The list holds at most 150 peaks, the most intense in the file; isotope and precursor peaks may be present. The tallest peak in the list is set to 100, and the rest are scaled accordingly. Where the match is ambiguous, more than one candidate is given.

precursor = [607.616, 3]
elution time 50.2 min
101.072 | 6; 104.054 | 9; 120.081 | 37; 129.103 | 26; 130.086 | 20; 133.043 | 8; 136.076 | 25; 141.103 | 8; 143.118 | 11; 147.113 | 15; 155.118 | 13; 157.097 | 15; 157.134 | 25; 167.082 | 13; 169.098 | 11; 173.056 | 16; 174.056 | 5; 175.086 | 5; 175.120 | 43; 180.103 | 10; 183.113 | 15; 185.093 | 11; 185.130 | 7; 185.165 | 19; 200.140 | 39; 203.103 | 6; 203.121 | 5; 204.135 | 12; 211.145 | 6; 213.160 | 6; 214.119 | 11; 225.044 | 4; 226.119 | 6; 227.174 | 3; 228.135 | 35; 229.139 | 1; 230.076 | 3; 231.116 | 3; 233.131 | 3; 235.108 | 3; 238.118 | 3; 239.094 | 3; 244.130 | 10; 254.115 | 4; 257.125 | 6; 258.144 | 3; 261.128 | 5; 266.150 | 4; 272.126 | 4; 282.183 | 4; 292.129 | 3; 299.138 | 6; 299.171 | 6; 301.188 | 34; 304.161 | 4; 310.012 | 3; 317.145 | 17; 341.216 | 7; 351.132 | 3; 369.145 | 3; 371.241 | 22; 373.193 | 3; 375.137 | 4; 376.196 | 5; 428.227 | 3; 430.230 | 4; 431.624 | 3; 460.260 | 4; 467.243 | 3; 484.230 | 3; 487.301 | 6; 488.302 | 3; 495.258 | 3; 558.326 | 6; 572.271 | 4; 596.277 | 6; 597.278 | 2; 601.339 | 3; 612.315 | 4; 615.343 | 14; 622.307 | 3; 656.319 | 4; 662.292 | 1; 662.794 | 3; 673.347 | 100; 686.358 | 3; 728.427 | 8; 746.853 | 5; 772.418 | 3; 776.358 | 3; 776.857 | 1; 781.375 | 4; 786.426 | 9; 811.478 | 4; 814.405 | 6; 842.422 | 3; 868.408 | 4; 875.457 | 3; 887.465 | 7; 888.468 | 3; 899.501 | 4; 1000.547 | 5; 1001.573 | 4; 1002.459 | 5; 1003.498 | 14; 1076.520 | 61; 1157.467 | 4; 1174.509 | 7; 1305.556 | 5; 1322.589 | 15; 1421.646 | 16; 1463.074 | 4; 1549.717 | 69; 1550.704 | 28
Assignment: DGVGAVMDNMELERER (0.99)
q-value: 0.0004; Neutral mass: 1819.826 Da
Annotation: 104.054 is imm M, 173.056 is b2, 175.120 is y1, 214.119 is internal-GVG, 228.135 is internal-VGA, 229.139 is internal-VGA 13C, 244.130 is a3, 254.115 is b3-H2O, 272.126 is b3, 304.161 is y2, 375.137 is internal-NME, 460.260 is y3, 596.277 is y9(2+), 746.853 is y12(2+), 814.405 is y6-NH3, 1076.520 is y8, 1174.509 is y9-NH3, 1305.556 is y10-NH3, 1322.589 is y10, 1421.646 is y11, 1549.717 is y13

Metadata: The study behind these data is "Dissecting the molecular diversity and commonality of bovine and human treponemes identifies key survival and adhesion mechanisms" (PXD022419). Experimental condition: organism: Treponema sp. T19; material: cell pellet. Proteolysis was carried out with trypsin. These spectra were measured on Q Exactive.